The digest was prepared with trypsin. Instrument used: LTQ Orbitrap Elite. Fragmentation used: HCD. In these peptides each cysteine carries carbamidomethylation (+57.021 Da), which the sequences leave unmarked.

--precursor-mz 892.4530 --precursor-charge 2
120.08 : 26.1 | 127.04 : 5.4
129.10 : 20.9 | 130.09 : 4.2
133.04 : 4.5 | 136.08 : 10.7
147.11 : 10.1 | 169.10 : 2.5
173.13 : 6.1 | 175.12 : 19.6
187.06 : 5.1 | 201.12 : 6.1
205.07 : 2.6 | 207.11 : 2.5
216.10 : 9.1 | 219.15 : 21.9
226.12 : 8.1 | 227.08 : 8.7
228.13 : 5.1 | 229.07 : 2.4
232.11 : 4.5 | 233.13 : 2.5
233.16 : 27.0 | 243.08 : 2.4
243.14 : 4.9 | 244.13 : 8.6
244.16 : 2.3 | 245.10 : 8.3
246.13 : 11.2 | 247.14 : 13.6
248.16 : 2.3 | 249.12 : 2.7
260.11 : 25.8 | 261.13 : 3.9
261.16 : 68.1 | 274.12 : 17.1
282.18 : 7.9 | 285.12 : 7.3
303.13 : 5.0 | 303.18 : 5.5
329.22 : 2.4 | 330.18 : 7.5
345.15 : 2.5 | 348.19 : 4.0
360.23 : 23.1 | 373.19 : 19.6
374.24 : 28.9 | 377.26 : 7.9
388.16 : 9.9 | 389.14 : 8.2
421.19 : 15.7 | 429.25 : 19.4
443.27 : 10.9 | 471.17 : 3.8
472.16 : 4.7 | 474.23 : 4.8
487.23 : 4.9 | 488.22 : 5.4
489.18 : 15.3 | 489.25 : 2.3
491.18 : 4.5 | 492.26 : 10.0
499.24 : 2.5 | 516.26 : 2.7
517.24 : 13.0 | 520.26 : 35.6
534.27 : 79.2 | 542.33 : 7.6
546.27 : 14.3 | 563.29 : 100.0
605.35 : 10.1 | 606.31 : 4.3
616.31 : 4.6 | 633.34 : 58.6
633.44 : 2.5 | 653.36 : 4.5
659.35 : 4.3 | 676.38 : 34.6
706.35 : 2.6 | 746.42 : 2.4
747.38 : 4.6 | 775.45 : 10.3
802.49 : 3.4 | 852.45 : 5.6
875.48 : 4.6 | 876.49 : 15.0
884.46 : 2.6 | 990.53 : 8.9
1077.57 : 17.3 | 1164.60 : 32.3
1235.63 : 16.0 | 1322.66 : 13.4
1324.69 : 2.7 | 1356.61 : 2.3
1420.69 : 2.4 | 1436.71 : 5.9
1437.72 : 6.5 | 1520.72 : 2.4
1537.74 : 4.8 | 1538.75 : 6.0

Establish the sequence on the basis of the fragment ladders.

For precursor m/z 892.4530 and charge 2+: neutral mass 1782.891 Da.

Here is the y series, read from the C-terminus and starting from water plus a proton (19.018):
y1 175.12: +156.10 = R
y2 303.18: +128.06 = Q
y4 563.29: +260.11 = a gap that may be L/I + M(+15.99), or P + Y (this step gives no order)
y5 676.38: +113.09 = L/I
y6 775.45: +99.07 = V
y7 876.49: +101.04 = T
y8 990.53: +114.04 = N
y9 1077.57: +87.04 = S
y10 1164.60: +87.03 = S
y11 1235.63: +71.03 = A
y12 1322.66: +87.03 = S
y13 1436.71: +114.05 = N
y14 1537.74: +101.03 = T
Intact peptide (MH+) less the final y ion: 246.16 = a gap, not read here

b series, N-terminal end first, starting from the mass of a proton (1.007):
b2 247.14: +246.13 = a gap that may be F + V (this step gives no order)
b3 348.19: +101.05 = T

Combined: {246.13}TNSASSNTVL{260.11}QR. These steps give only the mass of each gap. Any L could be I.

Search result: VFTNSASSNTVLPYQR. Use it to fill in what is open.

Gap 246.13 -> VF (246.137)
Gap 260.11 -> PY (260.116)
The whole peptide comes to 1782.890 Da, against 1782.891 measured.

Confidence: almost certain, 99%
Annotation:
120.08: Imm-F
136.08: Imm-Y
175.12: y1
219.15: a2
247.14: b2
285.12: int(TNS-H2O)
303.13: int(TNS)
303.18: y2
330.18: b3-H2O
348.19: b3
546.27: y4-NH3
563.29: y4
659.35: y5-NH3
676.38: y5
775.45: y6
876.49: y7
990.53: y8
1077.57: y9
1164.60: y10
1235.63: y11
1322.66: y12
1436.71: y13
1437.72: y13 iso1
1520.72: y14-NH3
1537.74: y14
1538.75: y14 iso1